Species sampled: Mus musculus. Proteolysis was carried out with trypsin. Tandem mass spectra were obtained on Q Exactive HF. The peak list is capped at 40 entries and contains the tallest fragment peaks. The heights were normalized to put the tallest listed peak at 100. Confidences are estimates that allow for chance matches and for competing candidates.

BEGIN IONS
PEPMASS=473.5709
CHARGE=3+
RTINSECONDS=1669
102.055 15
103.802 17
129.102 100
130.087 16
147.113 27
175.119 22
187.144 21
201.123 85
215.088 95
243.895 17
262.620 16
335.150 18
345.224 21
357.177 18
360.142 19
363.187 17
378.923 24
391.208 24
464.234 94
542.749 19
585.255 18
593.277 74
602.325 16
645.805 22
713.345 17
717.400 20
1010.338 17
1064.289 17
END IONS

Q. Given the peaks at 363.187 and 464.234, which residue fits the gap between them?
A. Spacing 101.047 -> threonine (T), residue mass 101.048.

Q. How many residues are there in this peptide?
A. 12 residues.

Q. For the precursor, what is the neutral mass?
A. The m/z less the proton mass (1.00728), all multiplied by 3, is 1417.691 Da.

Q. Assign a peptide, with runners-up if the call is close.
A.
1) KPKEDDLETSEK (very strong)

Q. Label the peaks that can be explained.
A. E immonium at 102.055, y(1)-H2O+ at 129.102, y(1)-NH3+ at 130.087, y(1)+ at 147.113, b(6)++ at 357.177, y(3)+ at 363.187, y(4)+ at 464.234, internal PKEDD at 585.255, y(5)+ at 593.277, y(11)++ at 645.805, b(6)+ at 713.345

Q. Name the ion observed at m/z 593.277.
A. Identity of m/z 593.277: y(5)+ - the last 5 residues (ETSEK), charge 1+.

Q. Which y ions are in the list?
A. y1, y3, y4, y5 and y11.

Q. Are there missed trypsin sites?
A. It contains 1, located after K3.